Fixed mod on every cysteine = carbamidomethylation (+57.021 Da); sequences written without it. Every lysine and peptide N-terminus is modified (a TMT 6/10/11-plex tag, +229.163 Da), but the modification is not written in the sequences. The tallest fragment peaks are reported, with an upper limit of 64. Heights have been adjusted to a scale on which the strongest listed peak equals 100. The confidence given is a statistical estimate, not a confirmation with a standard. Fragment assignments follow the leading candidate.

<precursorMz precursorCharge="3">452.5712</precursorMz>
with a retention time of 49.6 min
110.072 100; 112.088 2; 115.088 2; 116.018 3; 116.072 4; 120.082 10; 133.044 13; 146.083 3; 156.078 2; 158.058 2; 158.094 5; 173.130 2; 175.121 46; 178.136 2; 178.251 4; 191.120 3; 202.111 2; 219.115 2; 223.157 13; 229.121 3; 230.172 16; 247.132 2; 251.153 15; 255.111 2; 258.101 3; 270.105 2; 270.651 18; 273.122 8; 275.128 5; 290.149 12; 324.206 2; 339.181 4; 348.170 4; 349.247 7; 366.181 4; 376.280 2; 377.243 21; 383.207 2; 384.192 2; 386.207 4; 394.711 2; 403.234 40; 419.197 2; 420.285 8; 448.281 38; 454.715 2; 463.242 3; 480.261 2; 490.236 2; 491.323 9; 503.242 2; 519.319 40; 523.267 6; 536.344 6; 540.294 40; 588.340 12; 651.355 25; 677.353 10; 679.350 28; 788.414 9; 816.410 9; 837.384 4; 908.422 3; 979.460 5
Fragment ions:
110.072 Imm-H
175.121 y1
519.319 b3
403.234 y3
540.294 y4
448.281 b2
679.350 b4
651.355 a4
377.243 b1
270.651 y4^2
230.172 intact tag
251.153 int. HL
133.044 Imm-C(cam)
223.157 int. HL-CO
290.149 y2
677.353 y5
120.082 Imm-F
816.410 b5
788.414 a5
491.323 a3
273.122 y2-NH3
420.285 a2
349.247 a1
523.267 y4-NH3
275.128 int. HH
158.094 y1-NH3
979.460 y8
837.384 y6
339.181 y5^2
386.207 y3-NH3
366.181 int. HLD
908.422 y7
229.121 int. LD
247.132 int. HH-CO
112.088 Imm-R-NH3
454.715 y7^2
490.236 y8^2
503.242 int. HHLD
419.197 y6^2
Best hit: FAACHHLDR
ID confidence: 99%
Chemical formula: C56[13C]4H91N18[15N]O15S
Precursor mass error: +11.1 ppm
Share of listed intensity explained: 89%
Bonds covered: 8 of 8
From protein: Oligopeptide/dipeptide ABC transporter, ATPase subunit (Dhaf_3017, B8FZX9)
Location: 316-324
Cleavage: one end was not made by the enzyme
Stretches of unproven order: none

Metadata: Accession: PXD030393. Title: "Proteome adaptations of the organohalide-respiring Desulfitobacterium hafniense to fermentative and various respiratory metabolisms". Species sampled: Desulfitobacterium hafniense DCB-2. Recorded for this sample: strain: DCB-2; material: cells; extract: OFF-Gel peptide fraction; fraction: 10. The digest was prepared with trypsin. Instrument = Orbitrap Fusion Lumos; fragmentation = HCD.